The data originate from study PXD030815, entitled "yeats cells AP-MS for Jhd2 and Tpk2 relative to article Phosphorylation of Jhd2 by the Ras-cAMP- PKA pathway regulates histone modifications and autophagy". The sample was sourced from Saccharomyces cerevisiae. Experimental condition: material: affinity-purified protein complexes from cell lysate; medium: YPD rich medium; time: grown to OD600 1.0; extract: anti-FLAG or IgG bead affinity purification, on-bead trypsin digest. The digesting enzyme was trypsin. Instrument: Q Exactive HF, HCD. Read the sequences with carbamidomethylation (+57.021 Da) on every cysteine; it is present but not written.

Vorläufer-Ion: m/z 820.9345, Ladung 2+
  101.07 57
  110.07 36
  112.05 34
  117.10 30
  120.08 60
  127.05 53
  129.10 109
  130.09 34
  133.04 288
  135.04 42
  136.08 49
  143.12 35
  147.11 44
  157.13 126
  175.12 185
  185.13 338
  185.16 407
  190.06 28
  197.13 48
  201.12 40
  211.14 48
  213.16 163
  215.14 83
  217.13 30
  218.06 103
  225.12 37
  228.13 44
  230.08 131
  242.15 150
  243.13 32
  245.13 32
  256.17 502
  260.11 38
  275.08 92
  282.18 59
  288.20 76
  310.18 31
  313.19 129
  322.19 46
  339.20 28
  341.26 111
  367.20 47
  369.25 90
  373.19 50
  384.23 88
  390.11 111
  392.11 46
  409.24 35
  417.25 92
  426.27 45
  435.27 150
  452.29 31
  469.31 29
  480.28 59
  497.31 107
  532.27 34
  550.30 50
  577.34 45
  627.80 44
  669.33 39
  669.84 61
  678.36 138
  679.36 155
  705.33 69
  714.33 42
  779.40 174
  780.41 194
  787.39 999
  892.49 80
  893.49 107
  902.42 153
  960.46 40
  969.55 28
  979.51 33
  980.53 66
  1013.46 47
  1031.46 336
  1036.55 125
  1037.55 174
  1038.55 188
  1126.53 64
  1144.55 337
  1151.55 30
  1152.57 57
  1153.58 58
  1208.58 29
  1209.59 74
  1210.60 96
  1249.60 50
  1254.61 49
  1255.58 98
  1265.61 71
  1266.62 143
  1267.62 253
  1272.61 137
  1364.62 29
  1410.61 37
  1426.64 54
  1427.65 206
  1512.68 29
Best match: LAALQIEDPSADELR [0.90]
Mods: none
Calculated mass: 1639.8417 Da
Precursor mass error: +7.8 ppm
Explained intensity: 43%
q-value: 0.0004
Observed mass: 1639.854 Da
Identified fragments: Imm-Q 101.07, a2 157.13, y1 175.12, b2 185.13, b3 256.17, y2 288.20, internal ALQ 313.19, a4 341.26, b4 369.25, internal AALQ 384.23, y3 417.25, internal ALQI 426.27, a5 469.31, b5-NH3 480.28, b5 497.31, y4 532.27, y11-H2O(2+) 627.80, y7 787.39, y8 902.42, y9-H2O 1013.46, y9 1031.46, b10 1038.55, y10-H2O 1126.53, y10 1144.55, y11-NH3 1255.58, y11 1272.61